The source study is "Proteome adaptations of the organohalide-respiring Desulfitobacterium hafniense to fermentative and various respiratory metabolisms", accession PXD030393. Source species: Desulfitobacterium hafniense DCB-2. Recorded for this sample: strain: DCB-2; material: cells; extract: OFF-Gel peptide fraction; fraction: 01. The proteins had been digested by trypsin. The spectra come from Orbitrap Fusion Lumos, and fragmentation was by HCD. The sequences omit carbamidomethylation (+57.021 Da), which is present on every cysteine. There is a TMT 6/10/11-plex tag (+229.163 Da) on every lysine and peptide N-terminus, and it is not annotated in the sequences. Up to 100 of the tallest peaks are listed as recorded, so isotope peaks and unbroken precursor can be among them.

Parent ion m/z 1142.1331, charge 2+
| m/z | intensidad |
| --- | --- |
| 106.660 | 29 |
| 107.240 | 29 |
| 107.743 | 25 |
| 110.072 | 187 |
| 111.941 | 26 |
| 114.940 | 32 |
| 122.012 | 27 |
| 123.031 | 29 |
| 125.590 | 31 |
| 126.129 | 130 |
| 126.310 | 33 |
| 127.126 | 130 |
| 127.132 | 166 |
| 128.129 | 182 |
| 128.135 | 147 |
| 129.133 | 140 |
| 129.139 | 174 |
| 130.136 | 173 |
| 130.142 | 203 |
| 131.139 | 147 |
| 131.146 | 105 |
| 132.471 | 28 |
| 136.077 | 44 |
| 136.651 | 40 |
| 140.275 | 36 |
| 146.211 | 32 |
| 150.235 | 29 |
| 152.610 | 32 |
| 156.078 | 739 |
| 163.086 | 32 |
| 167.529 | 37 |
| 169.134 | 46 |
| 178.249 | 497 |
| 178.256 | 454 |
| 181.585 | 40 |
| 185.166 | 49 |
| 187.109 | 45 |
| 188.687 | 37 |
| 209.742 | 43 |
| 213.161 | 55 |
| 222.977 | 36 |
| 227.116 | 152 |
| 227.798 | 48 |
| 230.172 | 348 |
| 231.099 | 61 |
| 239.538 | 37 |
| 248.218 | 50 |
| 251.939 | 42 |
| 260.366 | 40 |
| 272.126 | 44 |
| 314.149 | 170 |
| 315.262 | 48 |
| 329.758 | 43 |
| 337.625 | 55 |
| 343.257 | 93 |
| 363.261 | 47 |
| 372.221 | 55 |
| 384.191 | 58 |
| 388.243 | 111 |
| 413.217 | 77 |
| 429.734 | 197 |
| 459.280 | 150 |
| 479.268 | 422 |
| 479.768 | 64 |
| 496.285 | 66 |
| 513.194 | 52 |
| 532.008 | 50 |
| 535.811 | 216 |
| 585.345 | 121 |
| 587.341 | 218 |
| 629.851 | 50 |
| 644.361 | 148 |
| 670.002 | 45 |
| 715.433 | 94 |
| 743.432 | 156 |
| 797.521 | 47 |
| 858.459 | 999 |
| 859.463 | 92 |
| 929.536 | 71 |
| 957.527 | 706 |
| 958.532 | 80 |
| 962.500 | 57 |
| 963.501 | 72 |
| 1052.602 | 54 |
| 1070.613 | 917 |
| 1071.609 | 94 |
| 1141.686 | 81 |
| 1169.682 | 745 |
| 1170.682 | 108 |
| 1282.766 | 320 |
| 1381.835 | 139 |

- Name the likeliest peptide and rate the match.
  GTAQGVDVLVIVTEASTVSAH [0.99]

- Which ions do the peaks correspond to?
  b7: 858.459
b9: 1070.613
b10: 1169.682
y1: 156.078
b8: 957.527
tag ion: 230.172
b11: 1282.766
b4: 587.341
tag reporter: 130.142
H immonium: 110.072
tag reporter: 128.129
tag reporter: 129.139
tag reporter: 130.136
y3: 314.149
tag reporter: 127.132
b6: 743.432
y2: 227.116
b3: 459.280
b5: 644.361
tag reporter: 128.135
tag reporter: 131.139
tag reporter: 129.133
b12: 1381.835
tag reporter: 126.129
tag reporter: 127.126
b2: 388.243
b10+i: 1170.682
tag reporter: 131.146
b9+i: 1071.609
a6: 715.433
b7+i: 859.463
a10: 1141.686
b8+i: 958.532
y4: 413.217
a8: 929.536
int. TE: 231.099
int. VL: 213.161
b9-18: 1052.602
int. VL-28: 185.166
int. VS: 187.109
int. GVD: 272.126

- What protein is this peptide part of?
  Cobyrinic acid ac-diamide synthase (Dhaf_2799, B8FXA4), residues 149 to 169.

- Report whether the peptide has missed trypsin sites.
  It has none.

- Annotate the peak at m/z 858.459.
  m/z 858.459 = b7; the first 7 residues (GTAQGVD), charge 1+.

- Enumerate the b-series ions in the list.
  b2, b3, b4, b5, b6, b7, b8, b9, b10, b11 and b12.